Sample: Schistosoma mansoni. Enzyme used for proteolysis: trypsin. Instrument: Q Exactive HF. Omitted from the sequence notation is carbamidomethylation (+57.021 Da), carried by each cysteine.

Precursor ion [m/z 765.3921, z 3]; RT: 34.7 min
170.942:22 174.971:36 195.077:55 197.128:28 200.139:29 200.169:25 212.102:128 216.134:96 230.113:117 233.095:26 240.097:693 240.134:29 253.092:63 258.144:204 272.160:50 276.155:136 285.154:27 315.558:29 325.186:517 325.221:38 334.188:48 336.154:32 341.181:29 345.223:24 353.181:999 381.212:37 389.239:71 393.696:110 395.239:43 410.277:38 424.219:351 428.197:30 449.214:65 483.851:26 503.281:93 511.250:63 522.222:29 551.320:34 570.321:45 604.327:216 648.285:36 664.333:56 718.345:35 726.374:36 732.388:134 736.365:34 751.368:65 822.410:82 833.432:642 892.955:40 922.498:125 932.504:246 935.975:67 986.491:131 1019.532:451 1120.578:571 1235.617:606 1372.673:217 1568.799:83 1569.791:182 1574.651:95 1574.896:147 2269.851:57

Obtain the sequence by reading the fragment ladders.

Precursor (3+) at m/z 765.3921: neutral mass 2293.154 Da.

y ladder (C-terminus first), start = water + proton (19.018):
y2 276.155: +257.137 = a gap (could be E + K, or R + T, in either order)
y3 389.239: +113.084 = L/I
y4 503.281: +114.042 = N
y5 604.327: +101.046 = T
y6 732.388: +128.061 = Q
y7 833.432: +101.044 = T
y8 932.504: +99.072 = V
y9 1019.532: +87.028 = S
y10 1120.578: +101.046 = T
y11 1235.617: +115.039 = D
y12 1372.673: +137.056 = H
y14 1568.799: +196.126 = a gap (could be P + V, in either order)
Delta mass, final y ion to intact peptide (MH+): 725.36 = a gap of unknown composition

Stepping through the b ions from the N-terminus, beginning from a proton (1.007):
b(n) 240.097: +239.090 = a gap of unknown composition
b(n) 353.181: +113.084 = L/I
b(n) 424.219: +71.038 = A
b(n) 511.250: +87.031 = S
b(n) 726.374: +215.124 = a gap (could be K + S, in either order)
b(n) 922.498: +196.124 = a gap (could be P + V, in either order)

That gives <239.090>LAS<215.124><196.124>HDTSVTQTNL<257.137>; these steps do not settle the rest. Leu and Ile weigh the same, so both are written L.

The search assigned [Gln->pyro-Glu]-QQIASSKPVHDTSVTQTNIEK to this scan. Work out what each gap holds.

Gap 239.090 -> [Gln->pyro-Glu]-QQ (239.091)
Gap 215.124 -> SK (215.127)
Gap 196.124 -> PV (196.121)
Gap 257.137 -> EK (257.138)
Calculated mass 2293.155 Da; observed 2293.154 Da.

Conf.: very strong
Ion assignments: 197.128 internal-PV, 212.102 a2, 216.134 internal-SK, 230.113 internal-TQ, 240.097 b2, 253.092 internal-HD, 258.144 y2-H2O, 272.160 internal-IAS, 276.155 y2, 325.186 a3, 325.221 internal-KPV, 334.188 internal-PVH, 336.154 b3-NH3, 353.181 b3, 389.239 y3, 424.219 b4, 449.214 internal-PVHD, 503.281 y4, 511.250 b5, 604.327 y5, 726.374 b7, 732.388 y6, 736.365 y13^2, 833.432 y7, 922.498 b9, 932.504 y8, 935.975 y17^2, 1019.532 y9, 1120.578 y10, 1235.617 y11, 1372.673 y12, 1568.799 y14